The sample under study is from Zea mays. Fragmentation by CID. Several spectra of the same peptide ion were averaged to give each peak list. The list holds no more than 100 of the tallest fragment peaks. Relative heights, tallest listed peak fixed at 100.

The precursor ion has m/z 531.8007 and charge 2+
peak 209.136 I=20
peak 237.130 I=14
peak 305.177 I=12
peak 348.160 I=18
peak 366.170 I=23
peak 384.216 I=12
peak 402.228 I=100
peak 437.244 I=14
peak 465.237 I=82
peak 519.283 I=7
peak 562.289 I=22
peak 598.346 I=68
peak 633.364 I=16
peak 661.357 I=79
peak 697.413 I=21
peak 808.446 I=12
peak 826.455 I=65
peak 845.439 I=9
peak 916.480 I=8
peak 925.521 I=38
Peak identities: 305.177 y3, 402.228 y4, 598.346 y6, 697.413 y7, 826.455 y8, 925.521 y9, 237.130 b2, 366.170 b3, 465.237 b4, 562.289 b5, 661.357 b6, 845.439 b8, 916.480 b9, 384.216 y4-H2O, 808.446 y8-H2O, 348.160 b3-H2O, 209.136 a2, 437.244 a4, 633.364 a6
Possible peptides:
1. HVEVPVPSAK (very high, 99%)
Molecular formula: C48H79N13O14
Calculated monoisotopic mass: 1061.5869 Da
Matched intensity: 99%
Residues the ladder does not order: none